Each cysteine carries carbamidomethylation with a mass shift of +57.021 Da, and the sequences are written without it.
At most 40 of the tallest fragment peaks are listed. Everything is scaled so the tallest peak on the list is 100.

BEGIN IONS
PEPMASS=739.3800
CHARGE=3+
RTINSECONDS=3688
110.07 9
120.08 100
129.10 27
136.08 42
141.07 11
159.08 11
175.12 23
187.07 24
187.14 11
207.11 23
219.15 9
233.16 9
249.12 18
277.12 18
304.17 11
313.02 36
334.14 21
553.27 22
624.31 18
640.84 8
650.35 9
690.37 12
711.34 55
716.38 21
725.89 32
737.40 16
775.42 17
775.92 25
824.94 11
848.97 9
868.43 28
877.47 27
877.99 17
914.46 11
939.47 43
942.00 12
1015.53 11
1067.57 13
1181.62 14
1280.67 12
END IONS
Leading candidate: GEFEGFVAVVNKAMSAKFER
Posterior probability: 0.99
Mods: none
Formula: C100H154N26O29S
Calculated monoisotopic mass: 2215.1096 Da
Mass error: +3.9 ppm
Explained intensity: 61%
Bond coverage: 16 of 19
Protein: Dipeptidyl peptidase 3 (DPP3, Q9NY33)
Position in protein: 326-345
Protein's organism: Homo sapiens
Observed mass: 2215.118 Da
Residues the ladder does not order: G1-E2, A16-F18
Peak assignments: {"120.08": "F immonium", "159.08": "a2", "175.12": "y1", "187.07": "b2", "249.12": "internal-EF-CO", "277.12": "internal-EF", "304.17": "y2", "334.14": "b3", "640.84": "y11^2", "650.35": "y5", "690.37": "y12^2", "725.89": "y13^2", "737.40": "y6", "775.42": "y14^2", "775.92": "y14^2 13C", "848.97": "y15^2", "868.43": "y7", "877.47": "y16^2", "939.47": "y8", "942.00": "y17^2", "1015.53": "y18^2", "1067.57": "y9", "1181.62": "y10", "1280.67": "y11"}

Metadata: The sample analysed here came from Homo sapiens. The sample was digested using trypsin. MS/MS fragmentation: HCD.